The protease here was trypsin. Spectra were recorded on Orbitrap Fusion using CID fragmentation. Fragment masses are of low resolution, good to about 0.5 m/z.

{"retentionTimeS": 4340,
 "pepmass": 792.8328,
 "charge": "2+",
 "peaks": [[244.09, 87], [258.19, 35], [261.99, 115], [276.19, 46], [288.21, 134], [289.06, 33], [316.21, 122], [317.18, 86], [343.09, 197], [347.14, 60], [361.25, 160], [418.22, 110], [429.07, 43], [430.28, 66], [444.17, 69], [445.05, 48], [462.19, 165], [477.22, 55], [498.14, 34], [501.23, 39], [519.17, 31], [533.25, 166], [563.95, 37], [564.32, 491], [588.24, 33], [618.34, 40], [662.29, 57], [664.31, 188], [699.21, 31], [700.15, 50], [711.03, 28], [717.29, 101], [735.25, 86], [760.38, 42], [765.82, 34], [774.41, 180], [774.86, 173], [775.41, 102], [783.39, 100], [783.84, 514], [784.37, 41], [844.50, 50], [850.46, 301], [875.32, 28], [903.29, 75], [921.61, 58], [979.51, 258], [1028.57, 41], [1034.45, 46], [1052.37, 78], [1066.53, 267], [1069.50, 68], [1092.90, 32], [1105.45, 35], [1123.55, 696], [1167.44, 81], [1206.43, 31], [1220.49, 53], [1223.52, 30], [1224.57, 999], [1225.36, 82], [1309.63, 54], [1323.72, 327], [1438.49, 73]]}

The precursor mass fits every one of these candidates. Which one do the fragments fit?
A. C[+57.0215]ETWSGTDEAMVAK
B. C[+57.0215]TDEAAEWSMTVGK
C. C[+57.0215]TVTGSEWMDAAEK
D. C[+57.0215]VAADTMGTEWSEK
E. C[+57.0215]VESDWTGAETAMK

C: C[+57.0215]TVTGSEWMDAAEK. Matched b and y ions: 6 for A, 4 for B, 22 for C, 5 for D and 2 for E.

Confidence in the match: confident
Labelled peaks: 244.09 is b(2)-H2O, 258.19 is y(2)-H2O, 261.99 is b(2), 276.19 is y(2), 343.09 is b(3)-H2O, 347.14 is y(3), 361.25 is b(3), 418.22 is y(4), 444.17 is b(4)-H2O, 462.19 is b(4), 501.23 is b(5)-H2O, 519.17 is b(5), 533.25 is y(5), 588.24 is b(6)-H2O, 662.29 is y(12) 2+, 664.31 is y(6), 717.29 is b(7)-H2O, 735.25 is b(7), 783.84 is prec-H2O 2+, 850.46 is y(7), 903.29 is b(8)-H2O, 921.61 is b(8), 979.51 is y(8), 1034.45 is b(9)-H2O, 1052.37 is b(9), 1066.53 is y(9), 1105.45 is y(10)-H2O, 1123.55 is y(10), 1167.44 is b(10), 1206.43 is y(11)-H2O, 1220.49 is b(11)-H2O, 1224.57 is y(11), 1309.63 is b(12), 1323.72 is y(12), 1438.49 is b(13)